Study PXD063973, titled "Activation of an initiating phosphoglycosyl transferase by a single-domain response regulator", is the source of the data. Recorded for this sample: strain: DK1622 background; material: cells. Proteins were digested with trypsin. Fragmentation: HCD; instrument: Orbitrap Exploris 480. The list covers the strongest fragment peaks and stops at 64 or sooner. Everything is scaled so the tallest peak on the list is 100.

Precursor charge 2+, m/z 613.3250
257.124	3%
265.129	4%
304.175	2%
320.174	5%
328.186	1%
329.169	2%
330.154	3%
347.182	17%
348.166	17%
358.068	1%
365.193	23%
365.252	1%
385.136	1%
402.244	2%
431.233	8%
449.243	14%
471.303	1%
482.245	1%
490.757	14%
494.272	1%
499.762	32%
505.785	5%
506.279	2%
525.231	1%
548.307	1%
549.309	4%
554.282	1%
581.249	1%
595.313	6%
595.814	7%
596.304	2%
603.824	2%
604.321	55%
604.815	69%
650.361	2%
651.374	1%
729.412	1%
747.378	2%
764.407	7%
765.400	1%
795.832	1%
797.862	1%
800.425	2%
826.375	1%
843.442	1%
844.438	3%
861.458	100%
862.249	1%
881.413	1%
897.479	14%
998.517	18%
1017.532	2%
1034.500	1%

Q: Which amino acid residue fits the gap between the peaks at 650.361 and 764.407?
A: The spacing comes out at 114.046. That corresponds to asparagine (N), residue mass 114.043.

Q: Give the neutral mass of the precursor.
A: 1224.635 Da, where the mass equals 2 times (m/z − 1.00728).

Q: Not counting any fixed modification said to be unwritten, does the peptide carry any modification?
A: No, none to report.

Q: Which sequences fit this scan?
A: QVHPNTFGVAR
Chance of being right: 0.99

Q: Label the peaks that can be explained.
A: 402.244 -> y4 | 549.309 -> y5 | 650.361 -> y6 | 764.407 -> y7 | 861.458 -> y8 | 431.233 -> y8++ | 998.517 -> y9 | 499.762 -> y9++ | 365.193 -> b3 | 490.757 -> b9++ | 747.378 -> y7-NH3 | 843.442 -> y8-H2O | 844.438 -> y8-NH3 | 347.182 -> b3-H2O | 348.166 -> b3-NH3 | 482.245 -> b9-NH3++ | 1034.500 -> b10-NH3 | 604.321 -> prec-H2O++ | 604.815 -> prec-NH3++

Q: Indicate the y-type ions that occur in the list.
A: y4, y5, y6, y7, y8 and y9.

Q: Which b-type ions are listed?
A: b3 and b9.

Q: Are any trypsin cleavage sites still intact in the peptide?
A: Zero.

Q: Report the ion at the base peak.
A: The annotation at m/z 861.458 is y8, which stands for the last 8 residues (PNTFGVAR), charge 1+.